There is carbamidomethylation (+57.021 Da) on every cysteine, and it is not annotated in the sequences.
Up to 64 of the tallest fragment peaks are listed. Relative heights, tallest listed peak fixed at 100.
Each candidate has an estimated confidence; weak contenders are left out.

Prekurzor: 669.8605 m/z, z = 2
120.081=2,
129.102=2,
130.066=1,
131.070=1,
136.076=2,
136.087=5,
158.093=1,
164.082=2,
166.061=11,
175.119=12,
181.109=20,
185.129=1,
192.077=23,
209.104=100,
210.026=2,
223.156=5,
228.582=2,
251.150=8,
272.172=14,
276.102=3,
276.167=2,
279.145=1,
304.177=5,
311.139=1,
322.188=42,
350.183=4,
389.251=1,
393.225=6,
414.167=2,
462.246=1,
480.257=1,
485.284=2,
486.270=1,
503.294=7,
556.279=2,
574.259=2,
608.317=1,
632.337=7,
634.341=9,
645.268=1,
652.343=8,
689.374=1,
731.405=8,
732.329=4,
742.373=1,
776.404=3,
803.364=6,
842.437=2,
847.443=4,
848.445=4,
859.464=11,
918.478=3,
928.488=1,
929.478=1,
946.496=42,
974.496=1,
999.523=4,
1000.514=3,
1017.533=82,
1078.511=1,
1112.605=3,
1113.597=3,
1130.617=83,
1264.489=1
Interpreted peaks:
  175.119 y1
  276.167 y2
  389.251 y3
  503.294 y4
  632.337 y5
  731.405 y6
  859.464 y7
  946.496 y8
  1017.533 y9
  1130.617 y10
  634.341 y11++
  209.104 b2
  322.188 b3
  393.225 b4
  480.257 b5
  608.317 b6
  158.093 y1-NH3
  485.284 y4-H2O
  486.270 y4-NH3
  842.437 y7-NH3
  928.488 y8-H2O
  929.478 y8-NH3
  999.523 y9-H2O
  1000.514 y9-NH3
  1112.605 y10-H2O
  1113.597 y10-NH3
  304.177 b3-H2O
  462.246 b5-H2O
  689.374 b7-H2O
  181.109 a2
  185.129 int(LA)
  223.156 int(HL-CO)
  251.150 int(HL)
Possible identities:
1) AHLASQVENLTR: 99%
PTMs: none
Elemental formula: C56H95N19O19
Theoretical neutral mass: 1337.7052 Da
Explained intensity: 80%
Bond coverage: 11 of 11
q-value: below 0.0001
Protein match: Centrosomal protein of 128 kDa (CEP128, Q6ZU80)
Protein positions: 396-407
Observed mass: 1337.706 Da

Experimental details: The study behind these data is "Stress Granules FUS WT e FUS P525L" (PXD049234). The sample was taken from Homo sapiens. Enzyme: trypsin. Note that the data were acquired on Orbitrap Exploris 480 with HCD fragmentation.